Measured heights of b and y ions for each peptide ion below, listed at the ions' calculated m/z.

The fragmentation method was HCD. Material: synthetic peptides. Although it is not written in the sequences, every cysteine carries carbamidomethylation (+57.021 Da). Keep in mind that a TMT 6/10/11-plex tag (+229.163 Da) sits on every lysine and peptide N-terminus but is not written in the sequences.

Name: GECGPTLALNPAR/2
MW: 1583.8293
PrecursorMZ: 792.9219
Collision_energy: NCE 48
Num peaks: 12
175.119 100 y1
246.156 6 y2
287.192 35 b1
343.209 27 y3
416.234 39 b2
457.252 10 y4
570.336 5 y5
576.265 23 b3
633.286 49 b4
641.373 6 y6
831.387 25 b6
944.471 12 b7

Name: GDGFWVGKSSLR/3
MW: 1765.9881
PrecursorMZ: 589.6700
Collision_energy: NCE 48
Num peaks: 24
175.119 100 y1
287.192 15 b1
288.203 12 y2
375.235 12 y3
402.219 69 b2
410.266 1 y5²⁺
438.777 4 y6²⁺
459.240 68 b3
462.267 15 y4
488.311 3 y7²⁺
581.351 3 y8²⁺
606.308 85 b4
653.371 3 b8²⁺
654.885 2 y9²⁺
683.396 8 y10²⁺
696.887 2 b9²⁺
740.909 1 y11²⁺
792.388 26 b5
819.525 5 y5
876.546 11 y6
891.456 8 b6
948.478 4 b7
975.615 7 y7
1161.694 3 y8

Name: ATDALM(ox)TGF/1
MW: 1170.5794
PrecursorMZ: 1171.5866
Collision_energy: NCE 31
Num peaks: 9
301.207 13 b1
402.255 11 b2
471.191 1 y4
517.282 100 b3
588.319 75 b4
701.403 96 b5
848.439 27 b6
949.486 10 b7
1006.508 7 b8

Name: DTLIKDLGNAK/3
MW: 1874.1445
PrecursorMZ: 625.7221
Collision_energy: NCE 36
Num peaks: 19
345.197 29 b1
376.276 9 y1
446.245 10 b2
447.313 11 y2
515.339 12 b5²⁺
559.329 16 b3
561.356 8 y3
572.853 100 b6²⁺
602.377 16 y7²⁺
618.377 26 y4
629.395 16 b7²⁺
657.905 12 b8²⁺
658.919 15 y8²⁺
672.413 10 b4
714.927 15 b9²⁺
731.461 40 y5
750.445 10 b10²⁺
765.985 26 y10²⁺
846.488 14 y6

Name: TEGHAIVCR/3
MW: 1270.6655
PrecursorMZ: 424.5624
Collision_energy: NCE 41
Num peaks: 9
175.119 58 y1
327.674 29 b4²⁺
331.218 20 b1
335.150 14 y2
434.218 28 y3
460.260 55 b2
517.282 100 b3
547.302 23 y4
618.339 41 y5

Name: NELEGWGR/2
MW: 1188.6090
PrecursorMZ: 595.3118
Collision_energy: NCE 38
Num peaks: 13
175.119 70 y1
232.140 16 y2
344.213 40 b1
418.220 8 y3
473.256 99 b2
475.241 100 y4
586.340 58 b3
604.284 15 y5
715.382 63 b4
717.368 35 y6
772.404 75 b5
846.410 16 y7
958.483 8 b6

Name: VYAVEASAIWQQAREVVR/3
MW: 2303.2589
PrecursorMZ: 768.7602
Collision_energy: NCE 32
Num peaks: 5
175.119 100 y1
329.239 67 b1
757.415 33 y13²⁺
988.521 67 y17²⁺
1065.581 33 b17²⁺

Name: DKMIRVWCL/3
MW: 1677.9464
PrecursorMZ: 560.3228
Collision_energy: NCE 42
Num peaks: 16
132.102 25 y1
292.133 68 y2
345.197 68 b1
351.731 39 b2²⁺
417.251 100 b3²⁺
473.793 71 b4²⁺
478.212 7 y3
551.844 18 b5²⁺
601.378 14 b6²⁺
667.886 43 y8²⁺
694.418 7 b7²⁺
733.381 18 y5
833.496 4 b3
846.465 11 y6
946.580 4 b4
977.506 14 y7